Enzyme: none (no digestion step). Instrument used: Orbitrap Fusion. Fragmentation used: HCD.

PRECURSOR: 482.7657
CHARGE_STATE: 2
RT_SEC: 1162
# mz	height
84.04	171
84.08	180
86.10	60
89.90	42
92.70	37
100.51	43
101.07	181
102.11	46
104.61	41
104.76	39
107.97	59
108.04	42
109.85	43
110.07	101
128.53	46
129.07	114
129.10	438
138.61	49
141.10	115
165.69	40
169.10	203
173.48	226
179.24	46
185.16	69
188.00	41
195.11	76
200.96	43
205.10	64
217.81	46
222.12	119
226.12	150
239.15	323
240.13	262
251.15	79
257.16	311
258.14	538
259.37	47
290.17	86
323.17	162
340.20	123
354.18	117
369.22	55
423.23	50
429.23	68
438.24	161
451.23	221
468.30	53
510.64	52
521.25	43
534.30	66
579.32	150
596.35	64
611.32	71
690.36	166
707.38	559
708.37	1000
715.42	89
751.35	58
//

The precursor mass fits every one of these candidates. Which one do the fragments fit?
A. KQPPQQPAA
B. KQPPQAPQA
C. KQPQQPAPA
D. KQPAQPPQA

Choice A, KQPPQQPAA. Ion types: b and y; matched: 8 for A, 6 for B, 6 for C and 4 for D.

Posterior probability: 98%
Ion assignments:
258.14: y3+
611.32: y6+
708.37: y7+
257.16: b2+
579.32: b5+
290.17: b5++
707.38: b6+
438.24: b8++
239.15: b2-H2O+
240.13: b2-NH3+
690.36: b6-NH3+
429.23: b8-H2O++
141.10: int(PA-CO)
169.10: int(PA)
195.11: int(PP)
226.12: int(QP)
323.17: int(QPP)
354.18: int(PQQ)
451.23: int(QPPQ)
84.04: Imm-Q-NH3
84.08: Imm-K-NH3
101.07: Imm-Q